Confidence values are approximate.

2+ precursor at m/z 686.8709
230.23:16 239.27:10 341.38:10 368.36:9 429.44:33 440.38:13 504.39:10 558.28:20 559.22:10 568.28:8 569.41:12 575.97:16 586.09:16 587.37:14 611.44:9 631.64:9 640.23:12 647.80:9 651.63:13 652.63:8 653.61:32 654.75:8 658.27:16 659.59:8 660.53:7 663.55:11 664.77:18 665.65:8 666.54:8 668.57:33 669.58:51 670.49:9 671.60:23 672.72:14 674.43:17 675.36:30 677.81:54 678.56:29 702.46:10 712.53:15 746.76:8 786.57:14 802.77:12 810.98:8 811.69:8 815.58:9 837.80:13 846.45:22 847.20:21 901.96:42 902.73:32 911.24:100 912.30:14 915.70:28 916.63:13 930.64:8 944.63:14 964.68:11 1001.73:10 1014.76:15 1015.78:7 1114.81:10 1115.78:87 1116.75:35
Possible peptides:
- [Carbamidomethyl]-TVTVEDLEPGKK (0.65)
Ions assigned: y10 = 1115.78 | precursor-H2O^2+ = 677.81 | y10 isotope = 1116.75 | y4 = 429.44 | y8 = 915.70 | y6 = 671.60 | a2 = 230.23 | y9 = 1014.76 | y7 = 786.57 | b5 = 587.37 | b8 = 944.63 | y8 isotope = 916.63 | b4-H2O = 440.38 | b5-H2O = 569.41 | b3-H2O = 341.38 | b6 = 702.46 | b7 = 815.58 | y9 isotope = 1015.78

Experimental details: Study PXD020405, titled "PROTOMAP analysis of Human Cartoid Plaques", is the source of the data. Derived from Homo sapiens. Sample conditions: material: carotid atherosclerotic plaque tissue; clinical group: carotid atherosclerosis; method: SDS-PAGE in-gel tryptic digest, label-free LC-MS/MS; fraction: gel band 1. Proteins were subjected to digestion with trypsin. Fragmentation used: CID. Fragment masses are of low resolution, good to about 0.5 m/z.